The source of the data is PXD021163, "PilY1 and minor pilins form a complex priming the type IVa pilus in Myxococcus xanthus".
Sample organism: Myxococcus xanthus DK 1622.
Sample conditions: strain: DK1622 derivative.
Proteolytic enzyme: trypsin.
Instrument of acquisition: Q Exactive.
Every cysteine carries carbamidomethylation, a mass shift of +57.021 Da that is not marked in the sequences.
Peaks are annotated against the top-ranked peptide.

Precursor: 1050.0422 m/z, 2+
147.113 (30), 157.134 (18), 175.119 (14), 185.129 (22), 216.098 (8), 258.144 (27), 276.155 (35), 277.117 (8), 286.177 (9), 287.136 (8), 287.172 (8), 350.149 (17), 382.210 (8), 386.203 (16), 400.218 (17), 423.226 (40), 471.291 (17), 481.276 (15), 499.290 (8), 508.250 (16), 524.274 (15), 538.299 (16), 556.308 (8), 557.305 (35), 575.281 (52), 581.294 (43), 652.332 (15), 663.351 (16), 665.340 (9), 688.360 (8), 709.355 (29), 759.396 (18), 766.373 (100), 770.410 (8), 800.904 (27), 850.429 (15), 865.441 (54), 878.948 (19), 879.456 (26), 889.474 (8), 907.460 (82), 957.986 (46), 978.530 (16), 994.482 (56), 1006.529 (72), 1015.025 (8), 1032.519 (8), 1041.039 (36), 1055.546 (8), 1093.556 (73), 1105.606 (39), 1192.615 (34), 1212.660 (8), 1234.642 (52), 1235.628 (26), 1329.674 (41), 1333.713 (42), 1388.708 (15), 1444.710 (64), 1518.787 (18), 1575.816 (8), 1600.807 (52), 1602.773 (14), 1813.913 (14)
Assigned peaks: 147.113 -> y1, 276.155 -> y2, 423.226 -> y3, 524.274 -> y4, 581.294 -> y5, 652.332 -> y6, 709.355 -> y7, 766.373 -> y8, 865.441 -> y9, 994.482 -> y10, 1093.556 -> y11, 1192.615 -> y12, 1329.674 -> y13, 665.340 -> y13++, 1444.710 -> y14, 1600.807 -> y16, 800.904 -> y16++, 850.429 -> y17++, 878.948 -> y18++, 1813.913 -> y19, 957.986 -> y20++, 185.129 -> b2, 286.177 -> b3, 400.218 -> b5, 499.290 -> b6, 556.308 -> b7, 770.410 -> b9, 907.460 -> b10, 1006.529 -> b11, 1105.606 -> b12, 1234.642 -> b13, 1333.713 -> b14, 1518.787 -> b17, 1575.816 -> b18, 258.144 -> y2-H2O, 382.210 -> b5-H2O, 481.276 -> b6-H2O, 538.299 -> b7-H2O, 157.134 -> a2, 471.291 -> a6, 1041.039 -> precursor-H2O++, 216.098 -> internal TGG, 277.117 -> internal FE, 287.136 -> internal GAGT, 879.456 -> y18++ isotope
Peptide: ALTGGVGVDHVVEVGGAGTFEK
Reliability: 99%
Bond coverage: 20 of 21
Source protein: Oxidoreductase, zinc-binding dehydrogenase family (MXAN_2314, Q1D9Y9)
Position in protein: 223-244